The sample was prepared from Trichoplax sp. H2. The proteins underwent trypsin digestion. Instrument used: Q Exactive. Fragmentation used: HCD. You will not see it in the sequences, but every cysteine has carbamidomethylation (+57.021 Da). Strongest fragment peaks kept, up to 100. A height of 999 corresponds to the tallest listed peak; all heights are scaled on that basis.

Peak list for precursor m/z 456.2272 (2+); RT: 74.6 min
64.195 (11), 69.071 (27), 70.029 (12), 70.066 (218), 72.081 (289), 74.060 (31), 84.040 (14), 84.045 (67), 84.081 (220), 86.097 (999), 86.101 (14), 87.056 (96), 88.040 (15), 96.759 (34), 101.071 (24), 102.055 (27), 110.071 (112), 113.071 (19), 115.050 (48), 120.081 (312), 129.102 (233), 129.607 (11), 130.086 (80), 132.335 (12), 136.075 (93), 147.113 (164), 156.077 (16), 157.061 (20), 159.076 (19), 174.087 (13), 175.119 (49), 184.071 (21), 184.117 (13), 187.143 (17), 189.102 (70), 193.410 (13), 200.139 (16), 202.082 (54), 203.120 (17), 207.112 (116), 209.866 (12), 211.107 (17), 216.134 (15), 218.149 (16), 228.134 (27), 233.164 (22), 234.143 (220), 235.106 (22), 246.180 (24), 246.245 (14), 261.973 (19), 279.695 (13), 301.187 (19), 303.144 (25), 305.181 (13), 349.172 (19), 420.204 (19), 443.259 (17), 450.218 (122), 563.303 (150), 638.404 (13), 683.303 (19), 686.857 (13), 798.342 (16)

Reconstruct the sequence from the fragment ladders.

For precursor m/z 456.2272 and charge 2+: neutral mass 910.440 Da.

y ions read from the C-terminal end; the starting point is water plus a proton (19.018):
y1 147.113: +128.095 = K
y2 234.143: +87.030 = S
y3 349.172: +115.029 = D
y4 450.218: +101.046 = T
y5 563.303: +113.085 = L/I
MH+ exceeds the last y ion by 348.14, corresponding to residues left unassigned

b ions in order from the N-terminus, measured from a proton (1.007):
b 115.050: +114.043 = perhaps N, or G + G
b 202.082: +87.032 = S

Given the precursor mass, the b ion at 202.082 and the y ion at 563.303 break bonds that are 147.07 apart: F

These steps get as far as [114.043]SFLTDSK, leaving the gaps open. Read L as L or I.

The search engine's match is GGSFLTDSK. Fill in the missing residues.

114.043: GG, 114.043 by calculation
Calculated mass 910.440 Da; observed 910.440 Da.

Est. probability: 0.99
What each peak is: y1+ 147.113, y2+ 234.143, y3+ 349.172, y4+ 450.218, y5+ 563.303, b2+ 115.050, b3+ 202.082, y1-H2O+ 129.102, y1-NH3+ 130.086, y2-H2O+ 216.134, b3-H2O+ 184.071, a2+ 87.056, a3+ 174.087, internal-SF-CO 207.112, internal-SF 235.106, immonium T 74.060, immonium K-NH3 84.081, immonium L/I 86.097, immonium D 88.040, immonium F 120.081